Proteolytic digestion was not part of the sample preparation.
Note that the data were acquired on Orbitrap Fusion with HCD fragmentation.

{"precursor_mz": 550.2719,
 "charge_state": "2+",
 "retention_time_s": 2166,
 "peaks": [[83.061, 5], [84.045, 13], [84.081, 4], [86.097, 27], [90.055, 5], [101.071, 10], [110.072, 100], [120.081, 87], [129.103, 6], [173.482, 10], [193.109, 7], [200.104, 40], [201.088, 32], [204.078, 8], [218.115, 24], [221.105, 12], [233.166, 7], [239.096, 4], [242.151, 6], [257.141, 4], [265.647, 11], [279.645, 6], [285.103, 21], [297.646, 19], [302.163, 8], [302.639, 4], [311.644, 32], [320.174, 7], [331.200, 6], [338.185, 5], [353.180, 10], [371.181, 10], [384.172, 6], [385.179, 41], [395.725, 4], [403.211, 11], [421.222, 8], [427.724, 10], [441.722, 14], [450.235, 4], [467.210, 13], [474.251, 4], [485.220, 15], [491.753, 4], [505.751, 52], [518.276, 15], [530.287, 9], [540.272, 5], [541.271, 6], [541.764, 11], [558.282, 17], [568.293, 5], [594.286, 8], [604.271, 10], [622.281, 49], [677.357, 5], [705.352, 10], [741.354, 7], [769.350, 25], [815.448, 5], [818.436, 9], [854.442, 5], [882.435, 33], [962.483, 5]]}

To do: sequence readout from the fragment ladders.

The precursor's neutral mass is 1098.529 Da, given m/z 550.2719 and charge 2+.

y series, read from the C-terminus, beginning at water plus a proton (19.018):
y1 90.055: +71.037 = A
y2 218.115: +128.060 = Q
y3 331.200: +113.085 = L/I
y? 815.448: +484.248 = an open gap
y? 962.483: +147.035 = M(+15.99)
MH+ minus the last y ion: 137.05 = H

b ions read from the N-terminal end; the starting point is a proton (1.007):
b2 285.103: +284.096 = possibly H + M(+15.99) (order not shown)
b3 384.172: +99.069 = V
b4 485.220: +101.048 = T
b5 622.281: +137.061 = H
b6 769.350: +147.069 = F
b7 882.435: +113.085 = L/I
Subtract the last b ion from the whole peptide (MH+, less water): 199.09 = possibly A + Q (order not shown)

The match is the peptide HM[+15.9949]VTHFIQA. Its calculated mass is 1098.528 Da. The steps do not tell L from I, so the letters chosen there are not shown by the ladders.

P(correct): 99%
Peak assignments:
- 84.05: Q-17 immonium
- 86.10: L/I immonium
- 90.06: y1
- 101.07: Q immonium
- 110.07: H immonium
- 120.08: F immonium
- 200.10: y2-18
- 201.09: y2-17
- 218.12: y2
- 221.11: b2-64
- 242.15: int IQ
- 285.10: b2
- 302.64: b5-18^2
- 311.64: b5^2
- 320.17: b3-64
- 331.20: y3
- 338.19: int VTH
- 384.17: b3
- 385.18: b6^2
- 421.22: b4-64
- 441.72: b7^2
- 467.21: b4-18
- 485.22: b4
- 505.75: b8^2
- 518.28: p-64^2
- 541.27: p-18^2
- 541.76: p-17^2
- 558.28: b5-64
- 594.29: a5
- 604.27: b5-18
- 622.28: b5
- 705.35: b6-64
- 741.35: a6
- 769.35: b6
- 815.45: y7
- 818.44: b7-64
- 854.44: a7
- 882.44: b7
- 962.48: y8